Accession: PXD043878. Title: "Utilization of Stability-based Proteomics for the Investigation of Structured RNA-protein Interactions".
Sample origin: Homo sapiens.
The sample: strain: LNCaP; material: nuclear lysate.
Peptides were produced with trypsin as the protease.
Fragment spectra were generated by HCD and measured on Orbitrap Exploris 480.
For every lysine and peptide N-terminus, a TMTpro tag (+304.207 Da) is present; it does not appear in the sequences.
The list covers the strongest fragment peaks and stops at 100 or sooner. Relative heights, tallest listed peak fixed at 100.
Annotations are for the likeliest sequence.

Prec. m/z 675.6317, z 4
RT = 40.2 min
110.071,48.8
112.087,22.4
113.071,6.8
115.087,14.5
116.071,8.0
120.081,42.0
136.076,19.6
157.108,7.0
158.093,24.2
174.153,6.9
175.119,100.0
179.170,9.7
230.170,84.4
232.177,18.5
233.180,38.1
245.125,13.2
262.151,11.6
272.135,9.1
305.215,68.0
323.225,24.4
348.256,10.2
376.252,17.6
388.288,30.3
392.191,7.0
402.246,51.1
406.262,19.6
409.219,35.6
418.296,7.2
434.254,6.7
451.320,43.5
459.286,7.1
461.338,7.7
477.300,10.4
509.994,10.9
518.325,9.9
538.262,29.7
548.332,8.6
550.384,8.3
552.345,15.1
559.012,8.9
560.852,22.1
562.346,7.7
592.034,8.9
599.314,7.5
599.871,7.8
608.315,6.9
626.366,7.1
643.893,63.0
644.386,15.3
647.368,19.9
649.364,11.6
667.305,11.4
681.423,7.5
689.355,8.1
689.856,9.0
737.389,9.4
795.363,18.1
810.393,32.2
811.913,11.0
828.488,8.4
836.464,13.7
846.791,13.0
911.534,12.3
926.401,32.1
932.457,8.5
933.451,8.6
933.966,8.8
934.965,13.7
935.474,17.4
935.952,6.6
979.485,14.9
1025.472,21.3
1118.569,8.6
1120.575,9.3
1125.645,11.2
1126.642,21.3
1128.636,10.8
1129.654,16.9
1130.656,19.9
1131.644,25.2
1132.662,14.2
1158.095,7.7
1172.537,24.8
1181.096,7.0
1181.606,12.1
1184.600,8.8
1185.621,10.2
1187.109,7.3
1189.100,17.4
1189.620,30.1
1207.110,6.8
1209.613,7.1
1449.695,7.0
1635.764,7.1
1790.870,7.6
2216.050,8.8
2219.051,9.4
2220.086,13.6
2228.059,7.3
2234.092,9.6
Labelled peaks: [(175.119, "y1 +R"), (262.151, "y2 +S"), (409.219, "y3 +F"), (538.262, "y4 +E"), (667.305, "y5 +E"), (795.363, "y6 +Q"), (926.401, "y7 +M"), (1025.472, "y8 +V"), (1172.537, "y9 +F"), (406.262, "b1 +T"), (477.300, "b2 +A"), (548.332, "b5++ +KGE"), (509.994, "b6+++ +K"), (559.012, "b7+++ +F"), (592.034, "b8+++ +V"), (157.108, "y1-H2O"), (158.093, "y1-NH3"), (245.125, "y2-NH3"), (392.191, "y3-NH3"), (459.286, "b2-H2O"), (112.087, "imm R-NH3"), (120.081, "imm F"), (305.215, "cleaved tag")]
First choice: TAKGEKFVMQEEFSR (99%)
PTMs: only the fixed ones | Chemical formula: C102[13C]21H198N24[15N]6O34S | Error: +1.6 ppm | Cleavages seen: 12 of 14 | Protein: Protein disulfide-isomerase A3 (PDIA3, P30101) | Protein's organism: Homo sapiens | Stretches of unproven order: K3-E5